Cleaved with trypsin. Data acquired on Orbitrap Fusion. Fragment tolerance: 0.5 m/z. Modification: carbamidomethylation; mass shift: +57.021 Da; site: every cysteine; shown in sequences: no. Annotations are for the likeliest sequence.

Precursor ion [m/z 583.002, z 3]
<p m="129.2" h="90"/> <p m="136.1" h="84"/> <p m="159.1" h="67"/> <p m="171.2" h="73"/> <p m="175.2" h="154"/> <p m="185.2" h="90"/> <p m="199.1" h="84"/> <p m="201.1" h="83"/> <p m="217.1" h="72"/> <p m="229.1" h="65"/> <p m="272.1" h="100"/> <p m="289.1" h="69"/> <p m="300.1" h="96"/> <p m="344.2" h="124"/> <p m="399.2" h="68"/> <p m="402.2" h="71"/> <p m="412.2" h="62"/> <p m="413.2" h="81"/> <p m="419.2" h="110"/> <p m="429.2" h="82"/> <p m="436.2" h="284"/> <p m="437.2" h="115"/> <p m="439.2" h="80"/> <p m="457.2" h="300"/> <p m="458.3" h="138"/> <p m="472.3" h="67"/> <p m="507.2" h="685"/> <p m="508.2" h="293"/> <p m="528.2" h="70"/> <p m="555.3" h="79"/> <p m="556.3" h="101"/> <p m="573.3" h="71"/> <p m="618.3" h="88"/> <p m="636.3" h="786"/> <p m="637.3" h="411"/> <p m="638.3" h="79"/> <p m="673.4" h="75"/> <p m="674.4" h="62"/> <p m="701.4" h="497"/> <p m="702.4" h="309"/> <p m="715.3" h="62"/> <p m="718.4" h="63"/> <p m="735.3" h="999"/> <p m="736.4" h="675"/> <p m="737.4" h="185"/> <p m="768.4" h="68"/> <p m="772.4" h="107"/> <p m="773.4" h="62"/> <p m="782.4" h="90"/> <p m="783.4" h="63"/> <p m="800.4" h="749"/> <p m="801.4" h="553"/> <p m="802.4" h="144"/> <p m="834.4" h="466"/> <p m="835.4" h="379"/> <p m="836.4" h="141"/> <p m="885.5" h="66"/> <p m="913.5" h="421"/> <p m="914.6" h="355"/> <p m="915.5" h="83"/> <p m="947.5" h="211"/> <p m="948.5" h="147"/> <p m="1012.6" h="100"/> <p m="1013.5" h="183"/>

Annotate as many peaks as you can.
735.3 y6 | 636.3 y5 | 800.4 b8 | 507.2 y4 | 701.4 b7 | 834.4 y7 | 913.5 b9 | 637.3 y5 isotope | 457.2 b5 or b9++ | 508.2 y4 isotope | 436.2 y3 | 947.5 y8 | 175.2 y1 | 948.5 y8 isotope | 437.2 y3 isotope | 419.2 y3-NH3 | 556.3 b11++ | 272.1 y2-NH3 | 1012.6 b10 | 782.4 b8-H2O | 618.3 y5-H2O | 429.2 a5 | 439.2 b5-H2O | 289.1 y2 | 229.1 b5++ | 718.4 y6-NH3

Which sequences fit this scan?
{"KVGTAPFVLVVEAFNR": 0.99}

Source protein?
Transketolase-like (Tery_0721, Q118C1), residues 564 to 579.

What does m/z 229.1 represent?
Peak m/z 229.1 -> b5++: the first 5 residues (KVGTA), charge 2+.

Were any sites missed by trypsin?
Missed cleavages: 1; C-terminal to K1.